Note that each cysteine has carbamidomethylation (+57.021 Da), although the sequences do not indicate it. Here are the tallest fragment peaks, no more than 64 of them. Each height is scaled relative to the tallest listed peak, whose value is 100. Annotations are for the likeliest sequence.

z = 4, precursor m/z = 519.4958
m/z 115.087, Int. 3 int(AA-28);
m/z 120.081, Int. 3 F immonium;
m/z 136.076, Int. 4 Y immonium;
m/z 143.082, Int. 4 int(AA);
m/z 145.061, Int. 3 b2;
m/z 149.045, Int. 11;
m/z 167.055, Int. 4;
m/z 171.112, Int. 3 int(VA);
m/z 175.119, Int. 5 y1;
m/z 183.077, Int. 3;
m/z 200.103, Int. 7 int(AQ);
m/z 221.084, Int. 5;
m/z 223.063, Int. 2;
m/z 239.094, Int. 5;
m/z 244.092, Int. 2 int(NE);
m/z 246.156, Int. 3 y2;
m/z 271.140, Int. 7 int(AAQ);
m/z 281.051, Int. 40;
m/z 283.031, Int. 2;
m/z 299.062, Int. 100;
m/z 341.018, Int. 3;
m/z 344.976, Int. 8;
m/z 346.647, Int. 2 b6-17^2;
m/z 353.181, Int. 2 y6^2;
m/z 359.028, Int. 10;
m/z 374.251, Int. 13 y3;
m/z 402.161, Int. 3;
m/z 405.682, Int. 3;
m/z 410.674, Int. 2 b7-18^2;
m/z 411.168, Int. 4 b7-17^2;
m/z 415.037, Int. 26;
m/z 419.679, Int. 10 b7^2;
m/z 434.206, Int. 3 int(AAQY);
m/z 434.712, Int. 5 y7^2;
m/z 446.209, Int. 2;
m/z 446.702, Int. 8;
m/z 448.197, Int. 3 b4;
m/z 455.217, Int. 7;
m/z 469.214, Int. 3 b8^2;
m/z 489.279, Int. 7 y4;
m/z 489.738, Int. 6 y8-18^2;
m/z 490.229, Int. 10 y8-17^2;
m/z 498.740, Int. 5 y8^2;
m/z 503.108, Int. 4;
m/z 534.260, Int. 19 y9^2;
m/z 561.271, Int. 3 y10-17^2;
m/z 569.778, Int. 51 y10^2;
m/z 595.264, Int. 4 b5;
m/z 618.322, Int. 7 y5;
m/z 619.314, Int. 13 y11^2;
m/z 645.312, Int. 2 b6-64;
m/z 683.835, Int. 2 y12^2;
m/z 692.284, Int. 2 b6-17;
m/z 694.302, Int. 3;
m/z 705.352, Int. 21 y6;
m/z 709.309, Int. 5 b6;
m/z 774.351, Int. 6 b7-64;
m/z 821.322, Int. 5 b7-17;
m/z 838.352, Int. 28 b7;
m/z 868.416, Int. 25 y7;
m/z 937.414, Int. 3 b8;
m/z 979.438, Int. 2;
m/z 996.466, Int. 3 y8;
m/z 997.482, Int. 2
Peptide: SGM(ox)RFNEVAAQYSEDKAR 0.99
Theoretical neutral mass: 2073.9538 Da | Share of listed intensity explained: 56% | From protein: Peptidyl-prolyl cis-trans isomerase NIMA-interacting 4 (PIN4, Q9Y237) | Location: 60-77 | Observed mass: 2073.954 Da | Order not shown by the fragments: S1-G2, M3-R4

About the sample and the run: Sample source (organism): Homo sapiens. The peptides come from proteins digested with trypsin. The method of fragmentation was HCD.